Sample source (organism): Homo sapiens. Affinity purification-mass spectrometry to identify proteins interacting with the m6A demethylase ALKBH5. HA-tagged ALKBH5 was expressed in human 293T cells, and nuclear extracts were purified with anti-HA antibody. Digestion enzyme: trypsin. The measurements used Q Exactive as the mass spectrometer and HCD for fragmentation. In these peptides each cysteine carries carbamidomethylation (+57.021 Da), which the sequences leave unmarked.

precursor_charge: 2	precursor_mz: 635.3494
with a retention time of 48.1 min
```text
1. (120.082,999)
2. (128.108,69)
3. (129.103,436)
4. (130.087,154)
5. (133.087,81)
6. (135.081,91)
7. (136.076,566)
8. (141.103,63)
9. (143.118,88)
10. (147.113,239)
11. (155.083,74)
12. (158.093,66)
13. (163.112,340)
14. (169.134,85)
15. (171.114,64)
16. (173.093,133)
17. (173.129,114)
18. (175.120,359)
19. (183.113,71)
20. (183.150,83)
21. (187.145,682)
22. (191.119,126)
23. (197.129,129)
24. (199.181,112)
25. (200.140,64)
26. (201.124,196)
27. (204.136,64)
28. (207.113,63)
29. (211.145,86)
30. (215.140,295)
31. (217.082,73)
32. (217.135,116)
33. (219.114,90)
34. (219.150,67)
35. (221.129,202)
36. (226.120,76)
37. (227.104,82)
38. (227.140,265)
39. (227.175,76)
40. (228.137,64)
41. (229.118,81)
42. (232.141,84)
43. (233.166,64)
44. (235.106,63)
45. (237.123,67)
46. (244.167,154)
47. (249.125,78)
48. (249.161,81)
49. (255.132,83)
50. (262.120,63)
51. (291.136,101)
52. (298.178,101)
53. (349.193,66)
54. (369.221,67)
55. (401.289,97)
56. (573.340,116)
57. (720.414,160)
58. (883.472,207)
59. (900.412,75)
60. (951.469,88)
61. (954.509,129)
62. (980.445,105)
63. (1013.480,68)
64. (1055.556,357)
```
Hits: {"TITAYFGDLIR": "99%"}
Calculated mass: 1268.6765 Da
Precursor mass error: +6.1 ppm
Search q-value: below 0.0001
Protein match: Trimethylguanosine synthase (TGS1, Q96RS0)
Organism: Homo sapiens
Measured neutral mass: 1268.684 Da
Order not fixed by the main ion series: T1-I2, G7-D8
Fragment matches: 120.082 [imm. F] | 136.076 [imm. Y] | 155.083 [int. TA-H2O] | 158.093 [y1-NH3] | 173.093 [int. TA] | 175.120 [y1] | 187.145 [a2] | 197.129 [b2-H2O] | 199.181 [int. LI-CO] | 201.124 [int. DL-CO] | 207.113 [int. AY-CO] | 215.140 [b2] | 227.175 [int. LI] | 229.118 [int. DL] | 235.106 [int. AY] | 298.178 [b3-H2O] | 401.289 [y3] | 573.340 [y5] | 720.414 [y6] | 883.472 [y7] | 954.509 [y8] | 1055.556 [y9]